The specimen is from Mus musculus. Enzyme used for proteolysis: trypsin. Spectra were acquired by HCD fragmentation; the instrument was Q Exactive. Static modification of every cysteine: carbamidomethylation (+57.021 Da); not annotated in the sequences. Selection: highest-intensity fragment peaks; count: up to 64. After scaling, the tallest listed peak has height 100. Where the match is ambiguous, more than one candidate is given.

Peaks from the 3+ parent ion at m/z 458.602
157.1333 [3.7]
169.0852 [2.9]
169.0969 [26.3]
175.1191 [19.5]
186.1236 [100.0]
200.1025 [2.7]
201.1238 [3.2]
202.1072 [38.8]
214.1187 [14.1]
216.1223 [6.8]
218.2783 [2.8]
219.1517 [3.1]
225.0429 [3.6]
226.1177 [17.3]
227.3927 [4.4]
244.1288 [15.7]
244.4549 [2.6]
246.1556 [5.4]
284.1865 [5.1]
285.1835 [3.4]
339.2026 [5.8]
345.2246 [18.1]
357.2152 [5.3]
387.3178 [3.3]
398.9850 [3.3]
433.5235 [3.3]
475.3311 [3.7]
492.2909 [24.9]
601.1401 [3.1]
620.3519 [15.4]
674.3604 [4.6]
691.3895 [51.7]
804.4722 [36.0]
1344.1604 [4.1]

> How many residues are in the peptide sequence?
Peptide length = 12 residues.

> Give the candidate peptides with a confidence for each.
NVIDKLAQFVAR, probability 99%

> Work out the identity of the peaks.
* 175.1191 = y1
* 246.1556 = y2
* 345.2246 = y3
* 492.2909 = y4
* 620.3519 = y5
* 691.3895 = y6
* 804.4722 = y7
* 214.1187 = b2
* 674.3604 = y6-NH3
* 186.1236 = a2
* 200.1025 = internal AQ
* 244.1288 = internal DK
* 357.2152 = internal IDK

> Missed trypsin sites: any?
The count is 1, after K5.

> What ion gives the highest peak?
It is a2 at m/z 186.1236: the first 2 residues (NV), charge 1+, minus CO.

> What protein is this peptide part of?
Calcium homeostasis endoplasmic reticulum protein (Cherp, Q8CGZ0), residues 14 to 25.